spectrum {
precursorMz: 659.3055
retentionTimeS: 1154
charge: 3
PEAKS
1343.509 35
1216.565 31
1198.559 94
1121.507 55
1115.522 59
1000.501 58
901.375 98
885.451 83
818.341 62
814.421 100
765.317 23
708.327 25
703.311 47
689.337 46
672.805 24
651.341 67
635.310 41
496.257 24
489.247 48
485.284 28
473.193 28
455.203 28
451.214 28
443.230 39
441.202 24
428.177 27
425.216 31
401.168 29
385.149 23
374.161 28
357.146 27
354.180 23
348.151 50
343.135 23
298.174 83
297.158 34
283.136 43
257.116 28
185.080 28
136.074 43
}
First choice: SPIPGAGAYADDTAGAAAATGNG (high, 90%)
Molecular formula: C82H126N24O33
Error: +1.4 ppm
Bond coverage: 9 of 22
From protein: N(4)-(beta-N-acetylglucosaminyl)-L-asparaginase (AGA, P20933)
Position in protein: 238-260
Organism: Homo sapiens
Stretches of unproven order: S1-I3, P4-A8, G15-A19, T20-G23
Assignments:
814.421 → b_9
1198.559 → b_13-H2O
885.451 → b_10
298.174 → b_3
651.341 → b_8
1115.522 → b_12
1000.501 → b_11
348.151 → y_4
689.337 → y_9
136.074 → imm. Y
1216.565 → b_13
401.168 → y_5-H2O
473.193 → y_6-NH3
354.180 → int PGAGA

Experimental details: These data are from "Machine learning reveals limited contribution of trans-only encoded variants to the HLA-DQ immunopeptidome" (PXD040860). The analysed material came from Homo sapiens. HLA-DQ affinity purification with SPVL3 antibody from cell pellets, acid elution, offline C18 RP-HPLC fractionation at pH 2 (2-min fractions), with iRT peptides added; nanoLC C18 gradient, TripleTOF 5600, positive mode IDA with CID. Sample conditions: run type: fraction series; strain: IHW09031; material: HLA-homozygous B lymphoblastoid cells; medium: RPMI with 15% fetal bovine serum and sodium pyruvate; extract: HLA-DQ-bound peptides (SPVL3 antibody affinity eluate); fraction: RP-HPLC fraction 19. Digestion: none; peptides measured without protease treatment. Mass spectrometer used: TripleTOF 5600.